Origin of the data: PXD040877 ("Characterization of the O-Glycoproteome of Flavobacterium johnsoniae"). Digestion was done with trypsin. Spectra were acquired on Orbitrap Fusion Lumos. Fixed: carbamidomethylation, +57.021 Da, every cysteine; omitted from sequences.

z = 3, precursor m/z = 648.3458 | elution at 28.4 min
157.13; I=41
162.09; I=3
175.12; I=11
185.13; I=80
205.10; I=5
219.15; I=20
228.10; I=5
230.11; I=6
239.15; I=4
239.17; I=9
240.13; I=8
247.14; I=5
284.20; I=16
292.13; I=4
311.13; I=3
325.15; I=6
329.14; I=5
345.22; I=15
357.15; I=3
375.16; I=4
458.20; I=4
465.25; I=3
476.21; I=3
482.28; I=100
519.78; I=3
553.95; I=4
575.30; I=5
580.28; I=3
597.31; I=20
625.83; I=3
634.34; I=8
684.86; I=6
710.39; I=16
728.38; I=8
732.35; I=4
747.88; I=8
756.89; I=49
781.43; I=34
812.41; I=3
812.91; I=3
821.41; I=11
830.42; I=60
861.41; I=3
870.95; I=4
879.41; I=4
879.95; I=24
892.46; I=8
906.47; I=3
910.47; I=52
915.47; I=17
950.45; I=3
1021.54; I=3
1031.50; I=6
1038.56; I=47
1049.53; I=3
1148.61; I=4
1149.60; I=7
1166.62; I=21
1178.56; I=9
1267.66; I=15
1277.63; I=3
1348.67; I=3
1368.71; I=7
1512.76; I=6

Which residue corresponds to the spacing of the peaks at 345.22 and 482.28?
Here the gap is 137.06, a match for histidine (H) with its residue mass of 137.06.

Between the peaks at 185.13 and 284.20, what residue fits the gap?
The gap amounts to 99.07; the matching residue is valine (V) at residue mass 99.07.

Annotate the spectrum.
175.12: y1+
345.22: y3+
482.28: y4+
597.31: y5+
710.39: y6+
781.43: y7+
910.47: y8+
1038.56: y9+
519.78: y9++
1166.62: y10+
1267.66: y11+
634.34: y11++
1368.71: y12+
684.86: y12++
728.38: y13++
1512.76: y14+
756.89: y14++
830.42: y15++
553.95: y15+++
879.95: y16++
915.47: y17++
185.13: b2+
284.20: b3+
465.25: y4-NH3+
580.28: y5-NH3+
892.46: y8-H2O+
1021.54: y9-NH3+
1148.61: y10-H2O+
1149.60: y10-NH3+
575.30: y10-NH3++
625.83: y11-NH3++
747.88: y14-H2O++
821.41: y15-H2O++
870.95: y16-H2O++
906.47: y17-H2O++
157.13: a2+
205.10: internal FG
219.15: internal VF-CO
230.11: internal TQ
247.14: internal VF
292.13: internal FGS

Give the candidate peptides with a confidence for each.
{"IAVFGSTTQKEALDHGLR": "99%"}